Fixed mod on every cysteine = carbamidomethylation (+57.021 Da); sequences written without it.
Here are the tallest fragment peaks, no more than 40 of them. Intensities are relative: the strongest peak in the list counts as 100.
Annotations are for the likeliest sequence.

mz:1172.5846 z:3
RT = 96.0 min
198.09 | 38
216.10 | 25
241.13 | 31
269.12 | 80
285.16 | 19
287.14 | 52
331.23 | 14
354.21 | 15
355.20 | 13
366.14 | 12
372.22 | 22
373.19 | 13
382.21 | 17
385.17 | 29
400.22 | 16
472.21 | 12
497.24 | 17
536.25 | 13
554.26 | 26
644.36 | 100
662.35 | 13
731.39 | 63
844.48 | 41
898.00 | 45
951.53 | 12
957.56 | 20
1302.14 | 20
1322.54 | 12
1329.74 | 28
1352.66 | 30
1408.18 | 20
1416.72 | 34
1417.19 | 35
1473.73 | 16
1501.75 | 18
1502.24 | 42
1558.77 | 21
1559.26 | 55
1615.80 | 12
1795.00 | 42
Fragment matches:
y3	331.23
y6	644.36
y7	731.39
y8	844.48
y9	957.56
y12	1329.74
y17	1795.00
y17++	898.00
y23++	1302.14
y24++	1352.66
y27++	1501.75
y28++	1558.77
b3	216.10
b4	287.14
b5	400.22
y25-NH3++	1408.18
b3-H2O	198.09
b4-H2O	269.12
b5-H2O	382.21
b6-NH3	497.24
b7-NH3	554.26
a5	372.22
int(ING)	285.16
int(PFQ)	373.19
int(PSEA)	385.17
y27++ iso1	1502.24
y28++ iso1	1559.26
Peptide candidates: {"GGTAINGLQTCSYCTHPPLASPFQILSPSEAIK": "90%"}
Modified residues: only the fixed ones | Chemical formula: C154H243N41O49S2 | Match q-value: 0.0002 | Organism: Pisum sativum | Neutral mass: 3514.732 Da | Residues whose order the peaks leave open: G1-T3, G7-Q9, C11-H16, P17-S21, P22-Q24, P28-E30, A31-K33

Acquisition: Origin (species): Lathyrus oleraceus. Sample details: material: chloroplast membrane fraction; extract: sucrose gradient membrane fraction, in-gel tryptic digest. Proteins were proteolysed with trypsin. Which instrument? Orbitrap Eclipse.